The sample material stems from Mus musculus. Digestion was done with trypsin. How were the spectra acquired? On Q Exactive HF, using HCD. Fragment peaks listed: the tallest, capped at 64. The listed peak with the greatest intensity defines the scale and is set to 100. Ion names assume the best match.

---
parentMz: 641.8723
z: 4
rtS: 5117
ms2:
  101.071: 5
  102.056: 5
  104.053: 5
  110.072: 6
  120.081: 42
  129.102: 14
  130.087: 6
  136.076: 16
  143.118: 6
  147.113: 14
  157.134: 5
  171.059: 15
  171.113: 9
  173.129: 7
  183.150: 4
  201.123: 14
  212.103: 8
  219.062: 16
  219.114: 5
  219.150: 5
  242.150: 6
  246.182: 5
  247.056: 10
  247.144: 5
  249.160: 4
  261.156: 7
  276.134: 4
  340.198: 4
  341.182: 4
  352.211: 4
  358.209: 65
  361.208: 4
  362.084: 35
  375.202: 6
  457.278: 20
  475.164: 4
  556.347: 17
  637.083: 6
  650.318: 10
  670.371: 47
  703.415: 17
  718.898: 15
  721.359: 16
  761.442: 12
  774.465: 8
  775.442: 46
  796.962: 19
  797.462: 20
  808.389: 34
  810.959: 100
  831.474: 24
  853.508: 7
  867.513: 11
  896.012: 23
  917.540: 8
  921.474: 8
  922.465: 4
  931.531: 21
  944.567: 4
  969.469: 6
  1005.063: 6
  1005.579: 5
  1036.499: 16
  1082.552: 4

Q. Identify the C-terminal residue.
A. K, that is, lysine.

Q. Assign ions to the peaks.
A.
102.056	imm(E)
120.081	imm(F)
129.102	y1-H2O
130.087	y1-NH3
143.118	int(LG-CO)
147.113	y1
171.113	int(LG)
212.103	int(PN)
219.114	int(AF)
219.150	int(FV-CO)
242.150	int(ALG)
247.144	int(FV)
261.156	y2
276.134	int(GAF)
340.198	y3-H2O
341.182	y3-NH3
352.211	y6++
358.209	y3
375.202	int(GAFV)
457.278	y4
556.347	y5
670.371	b12++
703.415	y6
718.898	b13++
775.442	b14++
810.959	b15++
831.474	y8
896.012	b17++
931.531	b18++
944.567	y9
1005.063	b19++
1005.579	b9-NH3

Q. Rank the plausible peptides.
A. VILARRSPESTEPLALGAFVVPNK [very high, 99%]

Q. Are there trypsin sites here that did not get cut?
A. 2 (after R5 and R6).

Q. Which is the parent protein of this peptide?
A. Nuclease EXOG, mitochondrial (Exog, Q8C163), residues 231 to 254.

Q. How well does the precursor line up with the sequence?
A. Calculation gives m/z 641.8694, hence an error of +4.5 ppm.

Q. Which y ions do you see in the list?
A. y1, y2, y3, y4, y5, y6, y8 and y9.